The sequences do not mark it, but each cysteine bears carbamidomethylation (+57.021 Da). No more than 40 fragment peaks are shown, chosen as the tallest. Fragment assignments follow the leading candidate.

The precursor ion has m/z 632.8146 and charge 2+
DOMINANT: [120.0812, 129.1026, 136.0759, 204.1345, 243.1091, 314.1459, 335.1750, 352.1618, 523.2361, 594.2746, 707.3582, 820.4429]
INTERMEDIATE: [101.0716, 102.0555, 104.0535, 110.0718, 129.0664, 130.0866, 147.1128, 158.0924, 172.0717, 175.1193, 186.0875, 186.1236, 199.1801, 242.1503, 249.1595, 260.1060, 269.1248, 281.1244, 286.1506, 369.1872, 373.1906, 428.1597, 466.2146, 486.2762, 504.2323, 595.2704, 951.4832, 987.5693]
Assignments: 147.1128 y1 +K | 204.1345 y2 +G | 335.1750 y3 +M | 466.2146 y4 +M | 523.2361 y5 +G | 594.2746 y6 +A | 707.3582 y7 +L | 820.4429 y8 +L | 951.4832 y9 +M | 129.0664 b2 +AG | 243.1091 b3 +N | 314.1459 b4 +A | 129.1026 y1-H2O | 130.0866 y1-NH3 | 186.1236 y2-H2O | 428.1597 b5-NH3 | 101.0716 a2 | 286.1506 a4 | 158.0924 internal NA-CO | 172.0717 internal GN | 186.0875 internal NA | 242.1503 internal LAG | 260.1060 internal AGM | 373.1906 internal LAGM | 104.0535 imm(M)
Matches:
1. AGNAMLLAGMMGK [99%]
PTMs: none
Calculated mass: 1263.6138 Da
Precursor error: +0.7 ppm
Share of listed intensity explained: 72%
Bond coverage: 11 of 12
Order taken from the database: A1-G2

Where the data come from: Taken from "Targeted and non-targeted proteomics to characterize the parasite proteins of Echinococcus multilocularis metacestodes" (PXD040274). The sample was sourced from Echinococcus multilocularis. Vesicle tissue lysed in 8 M urea, reduced, alkylated, short SDS-PAGE, lane cut into five slices, in-gel trypsin digestion; nanoLC C18 40-min gradient on Q Exactive, data-dependent top-10 label-free acquisition. Conditions of this sample: material: metacestode vesicle tissue; method: nanoLC C18, Q Exactive, data-dependent label-free. Digestion protease: trypsin. Frag. method: HCD.